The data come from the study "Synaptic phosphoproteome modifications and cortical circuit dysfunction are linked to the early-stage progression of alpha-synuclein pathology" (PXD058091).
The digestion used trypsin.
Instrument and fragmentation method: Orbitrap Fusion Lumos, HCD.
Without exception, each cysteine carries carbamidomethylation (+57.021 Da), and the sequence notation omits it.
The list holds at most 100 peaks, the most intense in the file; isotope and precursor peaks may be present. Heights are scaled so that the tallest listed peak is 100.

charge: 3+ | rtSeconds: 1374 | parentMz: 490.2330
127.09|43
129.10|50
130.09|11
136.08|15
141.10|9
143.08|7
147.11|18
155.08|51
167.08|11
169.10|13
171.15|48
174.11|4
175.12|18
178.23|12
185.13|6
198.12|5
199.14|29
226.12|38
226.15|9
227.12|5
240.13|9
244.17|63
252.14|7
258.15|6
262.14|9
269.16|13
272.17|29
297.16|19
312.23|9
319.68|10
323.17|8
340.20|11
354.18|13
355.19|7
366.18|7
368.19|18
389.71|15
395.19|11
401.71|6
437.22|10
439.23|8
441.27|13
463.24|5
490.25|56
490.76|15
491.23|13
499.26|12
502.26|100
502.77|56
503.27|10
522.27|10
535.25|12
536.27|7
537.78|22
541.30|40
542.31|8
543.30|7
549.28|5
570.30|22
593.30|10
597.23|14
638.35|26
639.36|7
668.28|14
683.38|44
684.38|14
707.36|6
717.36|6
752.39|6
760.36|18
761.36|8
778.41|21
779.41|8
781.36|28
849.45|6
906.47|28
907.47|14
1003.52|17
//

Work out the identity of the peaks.
147.11 [y1] | 244.17 [y2] | 541.30 [y5] | 638.35 [y6] | 319.68 [y6++] | 155.08 [b2] | 226.12 [b3] | 297.16 [b4] | 368.19 [b5] | 522.27 [b7] | 593.30 [b8] | 129.10 [y1-H2O] | 130.09 [y1-NH3] | 226.15 [y2-H2O] | 355.19 [y3-H2O] | 778.41 [y8-H3PO4] | 389.71 [y8-H3PO4++] | 849.45 [y9-H3PO4] | 906.47 [y10-H3PO4] | 1003.52 [y11-H3PO4] | 502.26 [y11-H3PO4++] | 537.78 [y12-H3PO4++] | 127.09 [a2] | 198.12 [a3] | 269.16 [a4] | 340.20 [a5] | 141.10 [internal-PA-CO] | 143.08 [internal-AA] | 169.10 [internal-PA] | 240.13 [internal-PAA] | 395.19 [internal-PPAE] | 227.12 [b3 isotope] | 502.77 [y11-H3PO4++ isotope] | 503.27 [y11-H3PO4++ 2nd isotope] | 779.41 [y8-H3PO4 isotope] | 907.47 [y10-H3PO4 isotope]

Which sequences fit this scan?
  GPAAAPGAAS(+79.97)PPAEPK, firm

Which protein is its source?
Ubiquilin-2 (Ubqln2, Q9QZM0), residues 16 to 31.